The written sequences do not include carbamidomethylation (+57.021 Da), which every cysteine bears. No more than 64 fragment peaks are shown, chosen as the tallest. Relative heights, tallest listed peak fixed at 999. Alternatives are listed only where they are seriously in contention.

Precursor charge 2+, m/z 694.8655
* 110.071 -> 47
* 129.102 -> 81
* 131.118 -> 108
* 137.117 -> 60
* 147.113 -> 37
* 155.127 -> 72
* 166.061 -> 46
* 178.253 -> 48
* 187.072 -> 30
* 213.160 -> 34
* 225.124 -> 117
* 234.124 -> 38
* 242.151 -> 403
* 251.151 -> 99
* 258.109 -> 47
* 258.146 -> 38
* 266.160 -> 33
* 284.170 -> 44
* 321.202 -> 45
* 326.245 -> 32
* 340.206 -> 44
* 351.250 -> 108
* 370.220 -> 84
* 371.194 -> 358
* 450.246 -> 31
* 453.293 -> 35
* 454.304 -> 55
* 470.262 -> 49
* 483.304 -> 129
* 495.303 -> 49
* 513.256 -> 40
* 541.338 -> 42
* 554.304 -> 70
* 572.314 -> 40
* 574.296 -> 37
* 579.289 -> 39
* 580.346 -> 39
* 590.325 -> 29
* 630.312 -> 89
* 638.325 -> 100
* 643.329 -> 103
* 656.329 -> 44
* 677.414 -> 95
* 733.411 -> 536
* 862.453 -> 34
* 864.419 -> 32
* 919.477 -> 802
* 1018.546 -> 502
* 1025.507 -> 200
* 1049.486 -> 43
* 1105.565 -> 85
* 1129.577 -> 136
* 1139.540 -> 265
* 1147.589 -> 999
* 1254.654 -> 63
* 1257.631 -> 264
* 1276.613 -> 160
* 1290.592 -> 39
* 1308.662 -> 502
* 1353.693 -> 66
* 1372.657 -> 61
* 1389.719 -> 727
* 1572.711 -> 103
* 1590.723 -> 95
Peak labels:
- y10, 1147.589
- y8, 919.477
- y6, 733.411
- y9, 1018.546
- b2, 242.151
- b3, 371.194
- y11-H2O, 1257.631
- y10-H2O, 1129.577
- b2-NH3, 225.124
- y11++, 638.325
- b10, 1105.565
- y1, 155.127
- y1-H2O, 137.117
- b4, 470.262
- int(QE), 258.109
- int(PSK[Label:13C(6)15N(2)]), 321.202
- b6, 656.329
- y2, 284.170
- int(PSK[Label:13C(6)15N(2)]EE), 579.289
- y10++, 574.296
- y7, 862.453
- y2-H2O, 266.160
- int(EPSK[Label:13C(6)15N(2)]), 450.246
- int(GE), 187.072
Assignment: IQEVGEPSK[Label:13C(6)15N(2)]EEK[Label:13C(6)15N(2)] [99%]
Mods: a heavy SILAC label on K9 and a heavy SILAC label on K12; Elemental formula: C46[13C]12H97N11[15N]4O23; Monoisotopic mass: 1387.7166 Da; Error: -0.1 ppm; Share of listed intensity explained: 55%; Species: Homo sapiens; Residues whose order the peaks leave open: P7-E10

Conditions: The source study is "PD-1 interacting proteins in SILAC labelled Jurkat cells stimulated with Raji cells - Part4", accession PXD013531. Sample: Homo sapiens. The sample: strain: Jurkat T cells with heavy-labelled Raji B cells; material: PD-1-OST affinity-purified complexes from cell lysate; extract: Strep-Tactin affinity purification. Peptides were produced with trypsin as the protease. Acquisition was done on Orbitrap Fusion Lumos. Peaks come from MaxQuant's processed lists, in which most multiply charged fragments are given as 1+.